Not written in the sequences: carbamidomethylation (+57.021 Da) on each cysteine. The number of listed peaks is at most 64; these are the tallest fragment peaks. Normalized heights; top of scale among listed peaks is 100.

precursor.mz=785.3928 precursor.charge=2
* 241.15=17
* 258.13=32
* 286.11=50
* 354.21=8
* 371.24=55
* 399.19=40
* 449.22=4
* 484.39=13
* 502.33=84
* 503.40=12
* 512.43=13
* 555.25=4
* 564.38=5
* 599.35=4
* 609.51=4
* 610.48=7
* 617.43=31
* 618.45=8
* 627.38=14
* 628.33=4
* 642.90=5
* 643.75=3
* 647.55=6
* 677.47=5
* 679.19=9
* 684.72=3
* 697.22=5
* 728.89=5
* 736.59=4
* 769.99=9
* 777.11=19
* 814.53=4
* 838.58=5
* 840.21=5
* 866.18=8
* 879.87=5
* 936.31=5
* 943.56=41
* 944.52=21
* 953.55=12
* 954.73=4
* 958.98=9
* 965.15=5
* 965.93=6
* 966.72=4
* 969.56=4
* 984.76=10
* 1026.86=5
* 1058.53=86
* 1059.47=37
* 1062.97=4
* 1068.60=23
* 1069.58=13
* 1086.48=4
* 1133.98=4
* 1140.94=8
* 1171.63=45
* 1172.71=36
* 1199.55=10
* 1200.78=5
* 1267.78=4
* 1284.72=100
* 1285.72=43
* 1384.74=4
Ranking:
1. WVLLDYYDMPVR (confidence 0.99)
Modifications: none; Elemental formula: C75H108N16O19S; Precursor error: +0.8 ppm; Share of listed intensity explained: 80%; Cleavages seen: 7 of 11; Source protein: Methyltransferase (Tb11.02.5100, Q384U7)
Fragment ions: 1284.72 (y10), 1058.53 (y8), 502.33 (y4), 371.24 (y3 or a3), 286.11 (b2), 1171.63 (y9), 1285.72 (y10 isotope), 943.56 (y7), 399.19 (b3), 1059.47 (y8 isotope), 1172.71 (y9 isotope), 258.13 (a2), 617.43 (y5), 1068.60 (b8), 944.52 (y7 isotope), 627.38 (b5), 1069.58 (b8 isotope), 512.43 (b4), 484.39 (a4 or y4-H2O), 503.40 (y4 isotope), 953.55 (b7), 1199.55 (b9), 618.45 (y5 isotope), 354.21 (y3-NH3), 642.90 (y10(2+)), 609.51 (b5-H2O), 628.33 (b5 isotope), 954.73 (b7 isotope)

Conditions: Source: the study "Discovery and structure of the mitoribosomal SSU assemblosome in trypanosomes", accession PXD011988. Organism of origin: Trypanosoma brucei brucei TREU927. Recorded for this sample: strain: TREU927; material: affinity-purified mitoribosomal small subunit assembly intermediate. Proteins were cut into peptides with trypsin. Instrument = LTQ Orbitrap Elite. The fragment scans are low resolution (about ±0.5 m/z).